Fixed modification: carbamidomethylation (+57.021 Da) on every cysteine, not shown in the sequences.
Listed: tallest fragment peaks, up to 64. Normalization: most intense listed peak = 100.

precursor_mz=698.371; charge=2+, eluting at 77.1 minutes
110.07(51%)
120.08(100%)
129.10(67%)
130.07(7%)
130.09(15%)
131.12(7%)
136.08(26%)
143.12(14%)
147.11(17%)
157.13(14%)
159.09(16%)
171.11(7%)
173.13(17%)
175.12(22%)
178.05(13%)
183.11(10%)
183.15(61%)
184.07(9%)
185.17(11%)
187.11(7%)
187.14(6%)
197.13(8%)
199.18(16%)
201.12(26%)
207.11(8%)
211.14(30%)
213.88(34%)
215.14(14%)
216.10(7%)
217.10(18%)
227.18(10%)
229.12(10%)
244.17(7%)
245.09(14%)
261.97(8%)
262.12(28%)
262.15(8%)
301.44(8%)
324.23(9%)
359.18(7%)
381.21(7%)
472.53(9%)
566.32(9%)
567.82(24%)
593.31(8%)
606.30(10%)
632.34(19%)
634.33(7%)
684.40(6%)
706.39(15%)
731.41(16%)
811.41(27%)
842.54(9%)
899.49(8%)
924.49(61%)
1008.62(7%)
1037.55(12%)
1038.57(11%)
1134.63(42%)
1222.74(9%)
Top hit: FNPILDMLASFK
Chance of being right: 0.99
Mods: none | Chemical formula: C66H102N14O17S | Explained intensity: 39% | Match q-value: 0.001 | Precursor neutral mass: 1394.727 Da
Fragment ions: [(120.08, "immonium F"), (129.10, "y1-H2O"), (924.49, "y8"), (1134.63, "y10"), (262.12, "b2"), (811.41, "y7"), (567.82, "y10++"), (147.11, "y1"), (130.09, "y1-NH3"), (245.09, "b2-NH3"), (324.23, "internal PIL"), (359.18, "b3"), (381.21, "y3")]

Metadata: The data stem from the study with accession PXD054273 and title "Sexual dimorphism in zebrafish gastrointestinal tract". The sample was taken from Danio rerio. Conditions of this sample: material: gastrointestinal tract. Digestion was done with trypsin. Precursors were fragmented using HCD; instrument: Q Exactive HF.